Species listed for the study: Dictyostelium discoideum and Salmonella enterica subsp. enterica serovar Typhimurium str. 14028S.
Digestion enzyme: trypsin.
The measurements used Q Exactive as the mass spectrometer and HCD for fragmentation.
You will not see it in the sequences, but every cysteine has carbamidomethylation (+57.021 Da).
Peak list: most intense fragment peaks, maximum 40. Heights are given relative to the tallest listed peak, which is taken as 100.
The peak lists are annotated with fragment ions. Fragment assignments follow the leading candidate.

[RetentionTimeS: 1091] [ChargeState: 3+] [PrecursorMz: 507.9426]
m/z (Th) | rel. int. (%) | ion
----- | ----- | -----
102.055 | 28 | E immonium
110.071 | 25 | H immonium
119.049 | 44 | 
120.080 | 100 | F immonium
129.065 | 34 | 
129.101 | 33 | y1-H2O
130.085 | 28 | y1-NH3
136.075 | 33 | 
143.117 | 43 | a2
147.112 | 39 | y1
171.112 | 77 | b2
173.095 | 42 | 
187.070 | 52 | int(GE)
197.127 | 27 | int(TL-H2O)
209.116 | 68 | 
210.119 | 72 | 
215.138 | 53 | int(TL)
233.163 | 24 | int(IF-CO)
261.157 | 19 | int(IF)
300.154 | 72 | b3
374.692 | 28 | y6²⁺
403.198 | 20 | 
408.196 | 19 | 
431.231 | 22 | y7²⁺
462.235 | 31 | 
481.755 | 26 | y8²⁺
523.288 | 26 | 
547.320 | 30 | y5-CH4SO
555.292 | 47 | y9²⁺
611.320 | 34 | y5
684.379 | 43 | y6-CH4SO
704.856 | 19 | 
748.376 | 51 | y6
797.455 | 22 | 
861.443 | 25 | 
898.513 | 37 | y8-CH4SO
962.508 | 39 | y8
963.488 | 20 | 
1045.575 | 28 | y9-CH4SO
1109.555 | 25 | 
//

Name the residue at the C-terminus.
Lysine, symbol K.

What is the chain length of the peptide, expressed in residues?
The peptide is 13 residues long.

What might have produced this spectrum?
LGEIFTLHLM[+15.9949]GFK (very strong)

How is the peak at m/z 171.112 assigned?
That peak, m/z 171.112, is b2: the first 2 residues (LG), charge 1+.

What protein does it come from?
Probable lanosterol 14-alpha demethylase (cyp51, Q1ZXH9, Dictyostelium discoideum), residues 56 to 68.

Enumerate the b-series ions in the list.
b2 and b3.

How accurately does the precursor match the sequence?
Taking 507.9427 as the calculated m/z, the error equals -0.1 ppm.